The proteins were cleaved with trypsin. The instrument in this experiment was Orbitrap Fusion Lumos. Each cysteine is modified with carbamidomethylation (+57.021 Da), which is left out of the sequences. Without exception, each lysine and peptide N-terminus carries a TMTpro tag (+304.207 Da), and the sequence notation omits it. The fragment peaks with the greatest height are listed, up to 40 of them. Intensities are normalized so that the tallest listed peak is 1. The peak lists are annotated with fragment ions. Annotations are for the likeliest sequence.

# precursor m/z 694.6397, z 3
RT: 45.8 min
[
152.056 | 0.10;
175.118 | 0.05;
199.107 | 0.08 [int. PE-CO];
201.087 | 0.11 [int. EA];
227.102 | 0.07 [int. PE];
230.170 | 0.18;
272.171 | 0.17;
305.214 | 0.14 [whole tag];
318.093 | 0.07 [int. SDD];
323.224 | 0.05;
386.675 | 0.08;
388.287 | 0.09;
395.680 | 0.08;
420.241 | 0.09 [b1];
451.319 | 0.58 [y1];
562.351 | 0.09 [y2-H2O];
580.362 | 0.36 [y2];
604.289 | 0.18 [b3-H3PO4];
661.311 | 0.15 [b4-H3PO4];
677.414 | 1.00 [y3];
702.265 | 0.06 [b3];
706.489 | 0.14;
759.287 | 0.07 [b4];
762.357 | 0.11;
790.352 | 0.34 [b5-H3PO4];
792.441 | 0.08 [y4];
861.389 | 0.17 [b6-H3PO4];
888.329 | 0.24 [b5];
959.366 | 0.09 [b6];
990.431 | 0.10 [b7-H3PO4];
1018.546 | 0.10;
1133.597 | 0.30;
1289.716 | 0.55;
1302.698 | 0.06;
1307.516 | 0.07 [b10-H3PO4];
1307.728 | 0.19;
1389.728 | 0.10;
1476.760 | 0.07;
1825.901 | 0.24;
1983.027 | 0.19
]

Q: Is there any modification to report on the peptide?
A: Yes. On the peptide: phosphorylation on S2.

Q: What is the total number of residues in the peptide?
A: Peptide length = 13 residues.

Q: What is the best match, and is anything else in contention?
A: DS[Phospho]DGEAESDDPEK
Est. probability: 99%
Competing matches: none in contention

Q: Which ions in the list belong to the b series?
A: b1, b3, b4, b5 and b6.

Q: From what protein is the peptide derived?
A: Vacuolar protein sorting-associated protein 4B (Vps4b, P46467), residues 101 to 113.